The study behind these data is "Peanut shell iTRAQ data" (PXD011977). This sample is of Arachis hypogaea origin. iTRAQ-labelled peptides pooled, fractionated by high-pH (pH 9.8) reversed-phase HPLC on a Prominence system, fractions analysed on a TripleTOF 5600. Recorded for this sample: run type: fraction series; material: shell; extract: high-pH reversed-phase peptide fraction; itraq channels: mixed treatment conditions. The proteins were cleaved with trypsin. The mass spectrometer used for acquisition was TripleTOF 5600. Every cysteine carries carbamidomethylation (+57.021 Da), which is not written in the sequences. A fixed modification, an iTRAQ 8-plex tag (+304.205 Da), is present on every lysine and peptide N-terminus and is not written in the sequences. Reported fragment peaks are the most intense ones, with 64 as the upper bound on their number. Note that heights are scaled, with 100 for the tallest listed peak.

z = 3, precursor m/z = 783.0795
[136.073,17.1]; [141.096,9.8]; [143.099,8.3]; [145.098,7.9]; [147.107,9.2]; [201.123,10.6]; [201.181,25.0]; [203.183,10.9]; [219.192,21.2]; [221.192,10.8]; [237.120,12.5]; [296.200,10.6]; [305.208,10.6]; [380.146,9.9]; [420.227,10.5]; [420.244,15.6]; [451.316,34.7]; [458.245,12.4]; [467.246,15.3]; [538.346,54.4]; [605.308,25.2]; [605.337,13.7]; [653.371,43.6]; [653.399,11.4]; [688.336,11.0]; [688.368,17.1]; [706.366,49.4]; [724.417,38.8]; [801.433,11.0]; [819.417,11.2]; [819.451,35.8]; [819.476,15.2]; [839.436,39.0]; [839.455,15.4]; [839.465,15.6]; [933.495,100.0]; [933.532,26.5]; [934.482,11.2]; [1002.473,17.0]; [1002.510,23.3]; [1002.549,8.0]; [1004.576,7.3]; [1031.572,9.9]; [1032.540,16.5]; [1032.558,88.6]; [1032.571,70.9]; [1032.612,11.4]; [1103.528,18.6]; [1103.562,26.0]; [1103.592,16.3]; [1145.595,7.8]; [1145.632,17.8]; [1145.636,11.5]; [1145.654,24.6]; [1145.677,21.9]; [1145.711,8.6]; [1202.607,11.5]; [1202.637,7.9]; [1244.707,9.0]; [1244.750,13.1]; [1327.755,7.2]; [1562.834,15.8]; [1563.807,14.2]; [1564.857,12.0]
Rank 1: DGQTLNVLVTYDAN[Deamidated]SK
Est. probability: 99%
Formula: C88[13C]14H167N25[15N]2O35
Monoisotopic mass: 2346.2528 Da
Error: -15.4 ppm
Explained intensity: 54%
Bond coverage: 14 of 15
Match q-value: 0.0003
Precursor neutral mass: 2346.217 Da
Order not shown by the fragments: G2-Q3
Identified fragments:
136.073	Imm-Y
201.123	internal-VT
380.146	internal-TYD
420.227	y5++
420.244	b1
451.316	y1
538.346	y2
605.308	b3
653.371	y3
688.368	b4-H2O
706.366	b4
724.417	y4
801.433	b5-H2O
819.451	b5
839.436	y5
933.495	b6
1002.510	y6
1032.558	b7
1103.562	y7
1145.654	b8
1202.607	y8
1244.707	b9
1327.755	b10-H2O